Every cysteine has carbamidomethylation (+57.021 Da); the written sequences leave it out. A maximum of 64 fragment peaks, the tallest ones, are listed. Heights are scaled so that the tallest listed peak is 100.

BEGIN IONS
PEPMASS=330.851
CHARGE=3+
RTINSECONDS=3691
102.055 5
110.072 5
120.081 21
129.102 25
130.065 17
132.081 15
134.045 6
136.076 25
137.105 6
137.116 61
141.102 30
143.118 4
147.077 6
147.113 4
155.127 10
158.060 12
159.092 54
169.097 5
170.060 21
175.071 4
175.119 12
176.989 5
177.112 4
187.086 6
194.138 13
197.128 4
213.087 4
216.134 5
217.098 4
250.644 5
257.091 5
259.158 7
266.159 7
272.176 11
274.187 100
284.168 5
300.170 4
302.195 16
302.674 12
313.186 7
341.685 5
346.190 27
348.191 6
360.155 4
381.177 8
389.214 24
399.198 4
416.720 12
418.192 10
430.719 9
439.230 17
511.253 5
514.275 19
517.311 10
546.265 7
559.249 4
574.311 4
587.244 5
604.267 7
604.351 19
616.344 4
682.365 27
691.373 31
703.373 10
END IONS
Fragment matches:
m/z 147.077: internal SS-CO
m/z 159.092: imm W
m/z 175.071: internal SS
m/z 175.119: y1
m/z 216.134: internal SK
m/z 250.644: y4-NH3++
m/z 259.158: y4++
m/z 272.176: a2
m/z 274.187: y2
m/z 300.170: b2
m/z 302.674: y5++
m/z 346.190: y6++
m/z 389.214: y3
m/z 418.192: internal SSKD
m/z 430.719: y7-NH3++
m/z 439.230: y7++
m/z 517.311: y4
m/z 691.373: y6
Top hit: LWSSKDVR (very high)
Calculated monoisotopic mass: 989.5294 Da
Intensity explained: 41%
Backbone bonds with an ion: 7 of 7
Residues whose order the peaks leave open: none

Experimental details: The analysed material came from Homo sapiens. Recorded for this sample: material: prostate tissue, FFPE radical prostatectomy; extract: whole cell protein extract, FASP digest; method: super-SILAC spike-in, SAX fractionation, Q Exactive. Cleavage enzyme: trypsin. Precursor fragmentation: HCD.